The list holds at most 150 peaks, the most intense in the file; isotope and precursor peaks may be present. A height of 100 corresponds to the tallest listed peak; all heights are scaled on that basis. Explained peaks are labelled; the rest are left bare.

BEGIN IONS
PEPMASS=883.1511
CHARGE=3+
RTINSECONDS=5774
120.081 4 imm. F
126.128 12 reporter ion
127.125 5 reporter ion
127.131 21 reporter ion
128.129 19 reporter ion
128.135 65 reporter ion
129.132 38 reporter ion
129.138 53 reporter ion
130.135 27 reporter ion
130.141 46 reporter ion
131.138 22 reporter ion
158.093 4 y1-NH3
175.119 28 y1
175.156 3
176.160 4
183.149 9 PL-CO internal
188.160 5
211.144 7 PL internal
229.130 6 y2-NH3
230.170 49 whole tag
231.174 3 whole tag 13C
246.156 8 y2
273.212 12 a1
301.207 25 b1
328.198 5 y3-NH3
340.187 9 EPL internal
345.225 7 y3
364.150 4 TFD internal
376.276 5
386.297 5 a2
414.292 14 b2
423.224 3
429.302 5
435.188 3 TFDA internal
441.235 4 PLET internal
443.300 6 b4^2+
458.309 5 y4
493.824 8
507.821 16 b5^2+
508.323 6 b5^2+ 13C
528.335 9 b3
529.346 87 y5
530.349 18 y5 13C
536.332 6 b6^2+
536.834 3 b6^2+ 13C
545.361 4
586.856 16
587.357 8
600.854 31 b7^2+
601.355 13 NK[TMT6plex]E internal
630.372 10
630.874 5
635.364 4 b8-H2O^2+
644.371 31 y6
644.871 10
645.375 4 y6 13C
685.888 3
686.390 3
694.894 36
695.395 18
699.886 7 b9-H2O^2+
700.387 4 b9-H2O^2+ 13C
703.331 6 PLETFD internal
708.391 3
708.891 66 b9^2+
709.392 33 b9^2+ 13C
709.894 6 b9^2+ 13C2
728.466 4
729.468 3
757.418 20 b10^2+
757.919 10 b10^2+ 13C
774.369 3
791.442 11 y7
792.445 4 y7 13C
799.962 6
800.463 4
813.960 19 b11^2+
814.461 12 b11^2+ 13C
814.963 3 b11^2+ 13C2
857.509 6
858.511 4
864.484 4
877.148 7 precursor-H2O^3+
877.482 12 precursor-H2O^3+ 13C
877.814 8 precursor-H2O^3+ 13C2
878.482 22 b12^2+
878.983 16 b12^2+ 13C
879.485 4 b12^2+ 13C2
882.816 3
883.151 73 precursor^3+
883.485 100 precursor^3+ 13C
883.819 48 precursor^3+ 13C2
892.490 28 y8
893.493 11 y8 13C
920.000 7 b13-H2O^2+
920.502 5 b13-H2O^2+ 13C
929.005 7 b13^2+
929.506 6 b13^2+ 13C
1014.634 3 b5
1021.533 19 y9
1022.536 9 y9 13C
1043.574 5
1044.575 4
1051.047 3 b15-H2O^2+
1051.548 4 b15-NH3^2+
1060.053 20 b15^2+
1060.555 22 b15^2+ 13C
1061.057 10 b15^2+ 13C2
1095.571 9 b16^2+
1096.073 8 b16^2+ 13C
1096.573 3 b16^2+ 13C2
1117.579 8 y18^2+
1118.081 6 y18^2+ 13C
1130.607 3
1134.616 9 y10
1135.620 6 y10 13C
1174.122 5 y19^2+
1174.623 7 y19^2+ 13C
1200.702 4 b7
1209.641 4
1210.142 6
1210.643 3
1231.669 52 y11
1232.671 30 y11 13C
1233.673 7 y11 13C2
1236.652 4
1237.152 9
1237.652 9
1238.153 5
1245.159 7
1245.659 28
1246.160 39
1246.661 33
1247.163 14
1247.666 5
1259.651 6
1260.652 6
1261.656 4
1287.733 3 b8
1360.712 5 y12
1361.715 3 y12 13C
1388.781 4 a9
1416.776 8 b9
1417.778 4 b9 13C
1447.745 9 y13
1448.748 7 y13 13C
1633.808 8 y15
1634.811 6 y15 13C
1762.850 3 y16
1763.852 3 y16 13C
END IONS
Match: [TMT6plex]-AINK[TMT6plex]EGESEPLETFDAIVAR
Estimated probability: 99%
Runners-up: n/a
Elemental formula: C111[13C]8H193N27[15N]2O38 | Calculated monoisotopic mass: 2646.4270 Da | Residues whose order the peaks leave open: none

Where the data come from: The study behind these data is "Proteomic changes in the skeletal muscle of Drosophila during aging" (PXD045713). Organism: Drosophila melanogaster. The sample: run type: fraction series; strain: w1118; material: thorax (skeletal muscle), male; mixed conditions: age 1 week and 8 weeks; fraction: 13. The proteins had been digested by trypsin. For these measurements the instrument was Orbitrap Fusion and fragmentation was done by HCD.